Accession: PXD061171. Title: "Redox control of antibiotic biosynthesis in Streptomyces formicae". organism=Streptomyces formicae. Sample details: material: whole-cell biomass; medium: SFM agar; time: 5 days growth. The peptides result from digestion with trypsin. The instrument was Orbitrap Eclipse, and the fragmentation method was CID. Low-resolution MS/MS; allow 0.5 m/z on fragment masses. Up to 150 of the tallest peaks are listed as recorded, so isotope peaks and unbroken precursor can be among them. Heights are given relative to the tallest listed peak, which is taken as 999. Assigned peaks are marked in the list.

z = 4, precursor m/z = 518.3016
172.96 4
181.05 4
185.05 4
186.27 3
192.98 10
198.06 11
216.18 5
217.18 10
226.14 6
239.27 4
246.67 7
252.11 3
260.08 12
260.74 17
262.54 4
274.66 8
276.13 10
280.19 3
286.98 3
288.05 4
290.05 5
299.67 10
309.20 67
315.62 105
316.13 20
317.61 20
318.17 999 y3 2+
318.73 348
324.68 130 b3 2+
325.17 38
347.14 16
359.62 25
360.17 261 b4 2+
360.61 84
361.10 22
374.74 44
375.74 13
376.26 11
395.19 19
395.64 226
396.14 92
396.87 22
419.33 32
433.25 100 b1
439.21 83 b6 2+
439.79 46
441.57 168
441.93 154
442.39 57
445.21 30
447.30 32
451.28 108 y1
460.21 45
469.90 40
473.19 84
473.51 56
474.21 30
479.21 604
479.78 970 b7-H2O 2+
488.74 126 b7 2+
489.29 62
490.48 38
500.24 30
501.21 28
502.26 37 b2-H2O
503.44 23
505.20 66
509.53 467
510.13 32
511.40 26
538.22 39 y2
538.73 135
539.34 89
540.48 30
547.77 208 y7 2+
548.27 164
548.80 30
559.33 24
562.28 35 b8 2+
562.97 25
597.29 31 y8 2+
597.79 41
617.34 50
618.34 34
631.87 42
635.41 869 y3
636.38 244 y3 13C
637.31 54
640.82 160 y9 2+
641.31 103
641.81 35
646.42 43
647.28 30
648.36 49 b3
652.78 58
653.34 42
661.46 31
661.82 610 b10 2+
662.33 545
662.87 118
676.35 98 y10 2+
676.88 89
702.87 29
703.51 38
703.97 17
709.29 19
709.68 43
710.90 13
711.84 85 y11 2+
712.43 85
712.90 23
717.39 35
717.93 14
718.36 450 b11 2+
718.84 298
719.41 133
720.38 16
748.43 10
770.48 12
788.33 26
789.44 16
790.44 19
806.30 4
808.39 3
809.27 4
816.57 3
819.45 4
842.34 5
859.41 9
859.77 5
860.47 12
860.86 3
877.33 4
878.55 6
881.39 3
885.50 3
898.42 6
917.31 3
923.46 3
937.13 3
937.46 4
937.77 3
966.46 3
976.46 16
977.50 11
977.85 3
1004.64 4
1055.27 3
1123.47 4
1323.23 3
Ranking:
1) (tmtpro)-QSQAASVFQALPSK(tmtpro), 0.99
Modifications: a TMTpro tag on the N-terminus and a TMTpro tag on K14
Formula: C80[13C]14H154N20[15N]4O27
Calculated mass: 2069.1766 Da
Mass error: +0.3 ppm
Intensity explained: 48%
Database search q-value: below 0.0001
Source protein: Large ribosomal subunit protein uL10 (rplJ, A0A291QDV6)
Organism: Streptomyces formicae
Neutral mass: 2069.177 Da